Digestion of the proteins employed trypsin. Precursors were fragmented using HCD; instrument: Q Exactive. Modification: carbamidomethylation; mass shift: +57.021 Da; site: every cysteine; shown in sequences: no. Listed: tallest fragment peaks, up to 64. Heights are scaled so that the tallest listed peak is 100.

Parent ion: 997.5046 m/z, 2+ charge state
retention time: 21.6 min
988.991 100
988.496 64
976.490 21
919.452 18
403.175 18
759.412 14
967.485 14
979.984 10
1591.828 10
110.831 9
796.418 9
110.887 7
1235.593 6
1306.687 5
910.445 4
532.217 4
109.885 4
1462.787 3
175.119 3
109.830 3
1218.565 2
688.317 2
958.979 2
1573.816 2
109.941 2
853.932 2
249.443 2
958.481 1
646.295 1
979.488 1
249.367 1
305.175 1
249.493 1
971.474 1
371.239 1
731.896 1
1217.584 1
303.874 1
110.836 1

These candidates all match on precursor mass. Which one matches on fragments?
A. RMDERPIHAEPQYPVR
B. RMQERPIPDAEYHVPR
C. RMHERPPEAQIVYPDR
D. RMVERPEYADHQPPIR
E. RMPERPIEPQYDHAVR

A fits best.

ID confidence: firm
Fragment assignments:
988.991 precursor-NH3++
988.496 precursor-H2O++
919.452 y(15)++
403.175 b(3)+
759.412 y(6)+
1591.828 y(13)+
796.418 y(13)++
1235.593 b(10)+
1306.687 y(11)+
910.445 b(15)++
532.217 b(4)+
1462.787 y(12)+
175.119 y(1)+
1218.565 b(10)-NH3+
688.317 b(5)+
1573.816 y(13)-H2O+
853.932 y(14)++
371.239 y(3)+
731.896 y(12)++
1217.584 b(10)-H2O+